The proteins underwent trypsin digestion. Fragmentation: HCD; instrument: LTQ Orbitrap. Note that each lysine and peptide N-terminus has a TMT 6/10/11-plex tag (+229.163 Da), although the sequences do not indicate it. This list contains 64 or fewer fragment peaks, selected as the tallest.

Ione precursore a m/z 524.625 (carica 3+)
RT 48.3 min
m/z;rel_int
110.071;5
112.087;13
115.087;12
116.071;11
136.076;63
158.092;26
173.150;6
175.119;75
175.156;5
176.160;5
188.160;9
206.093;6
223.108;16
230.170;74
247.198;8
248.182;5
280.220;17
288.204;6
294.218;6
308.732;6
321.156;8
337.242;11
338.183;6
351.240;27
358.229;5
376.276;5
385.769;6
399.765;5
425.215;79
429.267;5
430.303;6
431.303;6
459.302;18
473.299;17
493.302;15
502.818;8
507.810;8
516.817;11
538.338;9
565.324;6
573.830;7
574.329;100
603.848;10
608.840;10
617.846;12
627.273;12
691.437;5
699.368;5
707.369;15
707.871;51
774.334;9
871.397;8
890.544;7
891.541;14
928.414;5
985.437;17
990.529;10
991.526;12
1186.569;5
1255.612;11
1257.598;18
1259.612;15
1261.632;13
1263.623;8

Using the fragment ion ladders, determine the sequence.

The precursor at m/z 524.625 with charge 3+ has a neutral mass of 1570.853 Da.

y ladder, starting at 19.018 for water plus a proton, read from the C-terminus:
y1 175.119: +156.101 = R
y2 338.183: +163.064 = Y
y3 425.215: +87.032 = S
y5 627.273: +202.058 = tentatively A + M, or C + V, or D + S, order unknown
y7 871.397: +244.124 = tentatively F + P, or L/I + M, order unknown
y8 928.414: +57.017 = G
y9 985.437: +57.023 = G
Mass difference, last y ion to MH+: 586.42 = K(+229.16) with the terminal +229.16

These singly charged ions give only part of the sequence: KGG<244.124><202.058>SYR.

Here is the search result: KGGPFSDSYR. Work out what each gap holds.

PF weighs 244.121, for the gap of 244.124.
SD weighs 202.059, for the gap of 202.058.
Total: 1570.851 Da calculated, 1570.853 Da from the precursor.

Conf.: high, 99%
Assigned peaks: imm R-NH3 = 112.087 | imm Y = 136.076 | y(1)-NH3 = 158.092 | y(1) = 175.119 | cleaved tag = 230.170 | b(1)++ = 294.218 | y(2)-NH3 = 321.156 | y(2) = 338.183 | b(3)++ = 351.240 | b(4)++ = 399.765 | y(3) = 425.215 | b(5)++ = 473.299 | b(6)-H2O++ = 507.810 | b(6)++ = 516.817 | b(7)-H2O++ = 565.324 | b(7)++ = 574.329 | b(8)-H2O++ = 608.840 | b(8)++ = 617.846 | y(5) = 627.273 | y(7) = 871.397 | y(8) = 928.414 | y(9) = 985.437